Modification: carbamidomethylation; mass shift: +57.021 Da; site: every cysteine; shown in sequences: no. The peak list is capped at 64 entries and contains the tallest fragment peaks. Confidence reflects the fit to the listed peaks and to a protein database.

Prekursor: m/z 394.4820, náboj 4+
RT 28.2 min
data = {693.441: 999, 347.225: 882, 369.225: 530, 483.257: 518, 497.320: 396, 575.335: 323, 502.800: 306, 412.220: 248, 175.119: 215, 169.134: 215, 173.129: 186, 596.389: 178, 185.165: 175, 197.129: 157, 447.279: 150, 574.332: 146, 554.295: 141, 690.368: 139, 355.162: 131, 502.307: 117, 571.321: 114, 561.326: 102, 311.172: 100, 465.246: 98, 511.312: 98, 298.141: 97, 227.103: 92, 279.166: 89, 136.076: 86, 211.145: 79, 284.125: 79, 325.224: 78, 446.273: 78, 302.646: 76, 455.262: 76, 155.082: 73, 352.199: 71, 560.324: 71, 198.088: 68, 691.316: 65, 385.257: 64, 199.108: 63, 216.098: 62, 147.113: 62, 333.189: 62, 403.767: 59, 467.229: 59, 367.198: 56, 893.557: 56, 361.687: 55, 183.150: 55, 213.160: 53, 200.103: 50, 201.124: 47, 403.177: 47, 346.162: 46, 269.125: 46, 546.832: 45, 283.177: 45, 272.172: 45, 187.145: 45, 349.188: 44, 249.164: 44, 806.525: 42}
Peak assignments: {"y1": 175.119, "y2": 272.172, "y3": 369.225, "y4": 497.320, "y4^2": 249.164, "y5": 596.389, "y6": 693.441, "y6^2": 347.225, "y7": 806.525, "y7^2": 403.767, "y8": 893.557, "y8^2": 447.279, "y9^2": 511.312, "y10^2": 546.832, "b3": 283.177, "b4": 412.220, "b5": 483.257, "b6": 554.295, "y3-NH3": 352.199, "y9-H2O^2": 502.307, "y9-NH3^2": 502.800, "b5-H2O": 465.246, "a5": 455.262, "internal GP": 155.082, "internal PV-CO": 169.134, "internal SI-CO": 173.129, "internal IP-CO": 183.150, "internal PV": 197.129, "internal QS-H2O": 198.088, "internal PE-CO": 199.108, "internal AQ": 200.103, "internal SI": 201.124, "internal IP": 211.145, "internal QS": 216.098, "internal PE": 227.103, "internal GPE": 284.125, "internal PEA": 298.141, "internal PVK": 325.224, "internal GPEA": 355.162}
Peptide candidates:
1. KGPEAAQSIPVKPPR [0.99]
Modified residues: none
Molecular formula: C70H119N21O20
Calculated monoisotopic mass: 1573.8940 Da
Precursor mass error: +3.1 ppm
Bonds covered: 12 of 14
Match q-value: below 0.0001
Observed mass: 1573.899 Da
Order not shown by the fragments: K1-P3

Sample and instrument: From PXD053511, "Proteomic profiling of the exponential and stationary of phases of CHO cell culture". The sample was sourced from Cricetulus griseus. Sample details: strain: CHO-K1GS (non-antibody producing); material: cell pellet; medium: CD FortiCHO with 4 mM L-glutamine; treatment: cycloheximide before harvest; dose: 100 µg/ml for 5 min; time: 96 h (exponential phase). Digestion protease: trypsin. Instrument and fragmentation method: Orbitrap Eclipse, HCD.